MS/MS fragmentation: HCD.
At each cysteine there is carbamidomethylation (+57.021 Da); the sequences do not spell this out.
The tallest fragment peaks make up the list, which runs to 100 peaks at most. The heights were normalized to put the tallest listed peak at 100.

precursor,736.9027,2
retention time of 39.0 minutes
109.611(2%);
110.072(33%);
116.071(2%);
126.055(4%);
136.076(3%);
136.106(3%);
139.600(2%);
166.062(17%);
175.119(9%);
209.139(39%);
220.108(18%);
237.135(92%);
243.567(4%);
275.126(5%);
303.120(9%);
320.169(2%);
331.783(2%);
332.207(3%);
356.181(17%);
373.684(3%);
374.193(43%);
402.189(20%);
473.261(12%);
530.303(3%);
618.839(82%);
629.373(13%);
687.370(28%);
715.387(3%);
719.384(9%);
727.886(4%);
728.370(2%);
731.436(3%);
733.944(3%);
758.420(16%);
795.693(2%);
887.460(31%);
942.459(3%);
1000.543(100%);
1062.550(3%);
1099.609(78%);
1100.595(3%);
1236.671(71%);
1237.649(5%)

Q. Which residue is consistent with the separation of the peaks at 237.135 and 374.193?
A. Subtraction gives 137.058, which matches the residue mass of histidine (H) (137.059).

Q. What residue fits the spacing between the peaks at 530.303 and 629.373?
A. The difference is 99.070, which corresponds to valine (V), residue mass 99.068.

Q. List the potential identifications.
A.
* VHHVLEEVQQVR (confidence 0.99)

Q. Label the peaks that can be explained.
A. imm. H at 110.072, y1 at 175.119, a2 at 209.139, b2 at 237.135, int HH at 275.126, b3-H2O at 356.181, b3 at 374.193, b4 at 473.261, y4 at 530.303, y10^2 at 618.839, y5 at 629.373, y11^2 at 687.370, b6 at 715.387, y6 at 758.420, y7 at 887.460, y8 at 1000.543, y9 at 1099.609, y10 at 1236.671

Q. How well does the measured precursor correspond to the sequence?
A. The theoretical m/z is 736.9021, which gives an error of +0.9 ppm.

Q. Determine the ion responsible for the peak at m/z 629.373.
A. m/z 629.373 is y5: the last 5 residues (VQQVR), charge 1+.

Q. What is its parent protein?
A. Cytoskeleton-associated protein 4 (CKAP4, Q07065), residues 127 to 138.